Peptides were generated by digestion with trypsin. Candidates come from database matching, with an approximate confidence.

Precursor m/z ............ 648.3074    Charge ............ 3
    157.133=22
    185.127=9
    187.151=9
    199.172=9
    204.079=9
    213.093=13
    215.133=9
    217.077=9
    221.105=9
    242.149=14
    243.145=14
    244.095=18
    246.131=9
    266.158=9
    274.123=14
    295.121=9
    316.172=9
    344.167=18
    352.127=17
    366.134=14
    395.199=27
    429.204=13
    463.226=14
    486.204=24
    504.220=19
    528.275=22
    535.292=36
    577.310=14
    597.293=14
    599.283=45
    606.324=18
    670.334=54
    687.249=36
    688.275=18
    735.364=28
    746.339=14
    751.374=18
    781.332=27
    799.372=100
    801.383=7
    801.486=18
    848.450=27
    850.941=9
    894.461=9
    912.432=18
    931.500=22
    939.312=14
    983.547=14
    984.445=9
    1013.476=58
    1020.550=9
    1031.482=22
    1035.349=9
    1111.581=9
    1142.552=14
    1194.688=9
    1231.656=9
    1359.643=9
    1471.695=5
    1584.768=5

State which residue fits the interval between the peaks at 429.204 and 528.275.
Here the gap is 99.071, a match for valine (V) with its residue mass of 99.068.

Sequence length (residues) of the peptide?
It has 17 residues.

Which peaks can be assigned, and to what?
{"157.133": "a(2)", "185.127": "b(2)", "395.199": "y(3)", "429.204": "b(4)", "504.220": "internal C[+57.0215]IET", "528.275": "b(5)", "535.292": "y(5)-CH4SO", "599.283": "y(5)", "670.334": "y(6)", "799.372": "y(7)", "801.383": "b(7)", "894.461": "y(8)-H2O", "912.432": "y(8)", "1013.476": "b(9)-H2O", "1031.482": "b(9)", "1142.552": "y(10)"}

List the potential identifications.
1. ALEDVC[+57.0215]IETIEAGFM[+15.9949]TK | firm, 99%

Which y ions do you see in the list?
y3, y5, y6, y7, y8 and y10.

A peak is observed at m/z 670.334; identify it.
The annotation at m/z 670.334 is y(6), which stands for the last 6 residues (AGFMTK), charge 1+.

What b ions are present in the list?
b2, b4, b5, b7 and b9.